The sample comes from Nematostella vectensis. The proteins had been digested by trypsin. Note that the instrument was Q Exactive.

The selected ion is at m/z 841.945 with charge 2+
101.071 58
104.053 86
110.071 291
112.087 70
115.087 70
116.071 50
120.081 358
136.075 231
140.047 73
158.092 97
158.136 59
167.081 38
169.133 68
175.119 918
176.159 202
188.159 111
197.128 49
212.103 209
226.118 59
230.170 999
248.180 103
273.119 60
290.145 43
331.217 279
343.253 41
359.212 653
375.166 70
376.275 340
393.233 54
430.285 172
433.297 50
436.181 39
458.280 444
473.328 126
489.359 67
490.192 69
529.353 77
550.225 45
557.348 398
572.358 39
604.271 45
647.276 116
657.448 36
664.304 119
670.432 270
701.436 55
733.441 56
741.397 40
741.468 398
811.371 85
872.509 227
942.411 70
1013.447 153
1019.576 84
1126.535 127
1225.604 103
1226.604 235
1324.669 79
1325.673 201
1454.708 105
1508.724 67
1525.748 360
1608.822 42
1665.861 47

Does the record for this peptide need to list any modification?
Yes, it has a TMT 6/10/11-plex tag on the N-terminus.

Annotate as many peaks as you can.
104.053 [imm(M)] | 112.087 [imm(R-NH3)] | 120.081 [imm(F)] | 136.075 [imm(Y)] | 158.092 [y1-NH3] | 175.119 [y1] | 212.103 [int. PN] | 230.170 [cleaved tag] | 273.119 [y2-NH3] | 290.145 [y2] | 331.217 [a1] | 359.212 [b1] | 375.166 [int. PNY] | 430.285 [a2] | 436.181 [y3-NH3] | 458.280 [b2] | 490.192 [int. PNYD] | 529.353 [a3] | 550.225 [y4-NH3] | 557.348 [b3] | 647.276 [y5-NH3] | 664.304 [y5] | 670.432 [b4] | 741.468 [b5] | 811.371 [y6] | 872.509 [b6] | 942.411 [y7] | 1013.447 [y8] | 1019.576 [b7] | 1126.535 [y9] | 1225.604 [y10] | 1324.669 [y11]

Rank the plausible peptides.
[+229.1629]-EVVLAMFPNYDR, very high, 99%

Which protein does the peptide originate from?
DNA replication licensing factor MCM2 (NEMVEDRAFT_v1g191344, A7SMI2), residues 189 to 200.

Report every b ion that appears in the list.
b1, b2, b3, b4, b5, b6 and b7.

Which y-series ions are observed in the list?
y1, y2, y5, y6, y7, y8, y9, y10 and y11.